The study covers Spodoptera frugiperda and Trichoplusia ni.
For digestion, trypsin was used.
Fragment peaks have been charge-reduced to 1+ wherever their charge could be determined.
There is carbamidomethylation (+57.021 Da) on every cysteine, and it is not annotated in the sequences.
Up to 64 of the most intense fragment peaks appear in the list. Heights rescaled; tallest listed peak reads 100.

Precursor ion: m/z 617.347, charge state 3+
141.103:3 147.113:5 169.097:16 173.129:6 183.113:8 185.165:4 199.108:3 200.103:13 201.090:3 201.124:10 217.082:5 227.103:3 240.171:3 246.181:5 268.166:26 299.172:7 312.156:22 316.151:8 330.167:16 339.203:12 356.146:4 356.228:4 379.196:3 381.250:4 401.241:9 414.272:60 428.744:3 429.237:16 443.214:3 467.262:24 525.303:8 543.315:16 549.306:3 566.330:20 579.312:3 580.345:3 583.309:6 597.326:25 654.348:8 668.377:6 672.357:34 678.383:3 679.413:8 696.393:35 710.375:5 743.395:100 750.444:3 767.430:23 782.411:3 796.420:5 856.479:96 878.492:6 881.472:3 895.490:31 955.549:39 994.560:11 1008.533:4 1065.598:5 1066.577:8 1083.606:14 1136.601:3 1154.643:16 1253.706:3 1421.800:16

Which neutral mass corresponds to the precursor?
1849.019 Da, which is the difference m/z − 1.00728 multiplied by 3.

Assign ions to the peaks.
[(141.103, "internal PA-CO"), (147.113, "y1+"), (169.097, "internal PA"), (173.129, "a2+"), (183.113, "b2-H2O+"), (199.108, "internal EP-CO"), (200.103, "internal AQ"), (201.124, "b2+"), (217.082, "internal SE"), (227.103, "internal EP"), (246.181, "y2+"), (268.166, "internal VPA"), (299.172, "internal VAQ"), (312.156, "b3-H2O+"), (316.151, "internal SEV"), (330.167, "b3+"), (339.203, "internal PAVA"), (356.146, "internal EEP"), (401.241, "a4+"), (414.272, "y4+"), (428.744, "y8++"), (429.237, "b4+"), (443.214, "internal IAEE"), (467.262, "internal PAVAQ"), (525.303, "y5-H2O+"), (543.315, "y5+"), (566.330, "internal PAVAQV"), (579.312, "b6-H2O+"), (597.326, "b6+"), (654.348, "y6-H2O+"), (672.357, "y6+"), (678.383, "b7-H2O+"), (696.393, "b7+"), (743.395, "y7+"), (767.430, "b8+"), (856.479, "y8+"), (895.490, "b9+"), (955.549, "y9+"), (994.560, "b10+"), (1065.598, "y10-H2O+"), (1066.577, "y10-NH3+"), (1083.606, "y10+"), (1154.643, "y11+"), (1253.706, "y12+"), (1421.800, "y14+")]

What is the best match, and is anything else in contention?
ISEVPAVAQVIAEEPAVK - near certain, 99%

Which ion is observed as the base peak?
m/z 743.395 is assigned as y7+, that is, the last 7 residues (AEEPAVK), charge 1+.

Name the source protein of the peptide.
Aminoacyl tRNA synthase complex-interacting multifunctional protein 1 (LOC113497977, A0A7E5VZ77, Trichoplusia ni), residues 86 to 103.

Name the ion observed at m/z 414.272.
m/z: 414.272 | Ion: y4+ | Description: the last 4 residues (PAVK), charge 1+

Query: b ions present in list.
b2, b3, b4, b6, b7, b8, b9 and b10.